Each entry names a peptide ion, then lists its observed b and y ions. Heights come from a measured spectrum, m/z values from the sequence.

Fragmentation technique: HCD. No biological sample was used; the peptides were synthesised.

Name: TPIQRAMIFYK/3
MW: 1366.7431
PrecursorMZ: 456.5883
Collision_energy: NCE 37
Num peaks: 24
147.113 100 y1
199.108 12 b2
229.126 2 y3++
298.679 1 b5++
310.176 62 y2
312.192 2 b3
334.198 2 b6++
399.718 3 b7++
457.245 18 y3
464.757 2 y7++
528.787 29 y8++
529.794 6 b9++
570.329 5 y4
585.329 40 y9++
596.352 2 b5
633.855 6 y10++
667.389 2 b6
701.369 4 y5
772.406 3 y6
798.429 6 b7
928.507 5 y7
1056.566 4 y8
1058.582 2 b9
1169.650 2 y9

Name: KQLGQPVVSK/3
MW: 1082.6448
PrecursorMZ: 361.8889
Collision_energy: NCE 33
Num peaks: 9
147.113 100 y1
234.145 64 y2
257.161 19 b2
265.171 15 y5++
333.213 45 y3
370.245 17 b3
432.282 15 y4
529.334 12 y5
555.325 13 b5

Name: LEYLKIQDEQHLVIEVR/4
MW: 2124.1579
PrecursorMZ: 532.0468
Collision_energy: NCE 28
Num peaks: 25
175.119 5 y1
243.134 34 b2
274.187 24 y2
403.230 5 y3
406.197 2 b3
433.266 7 y7++
466.574 1 b11+++
504.268 1 b12+++
516.314 15 y4
536.302 28 y13+++
561.817 6 y9++
573.997 17 y14+++
615.382 27 y5
619.330 8 y10++
628.351 100 y15+++
647.376 1 b5
671.365 55 y16+++
683.360 14 y11++
699.357 8 b11++
728.466 16 y6
739.902 32 y12++
803.949 28 y13++
805.433 10 b13++
860.491 5 y14++
865.525 5 y7

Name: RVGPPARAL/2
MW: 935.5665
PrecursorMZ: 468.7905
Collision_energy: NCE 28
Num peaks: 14
132.102 21 y1
203.139 31 y2
254.156 13 b5++
256.177 11 b2
289.674 6 b6++
313.198 14 b3
367.725 100 b7++
403.243 32 b8++
410.251 14 b4
527.330 8 y5
578.341 32 b6
624.383 19 y6
681.404 65 y7
780.473 90 y8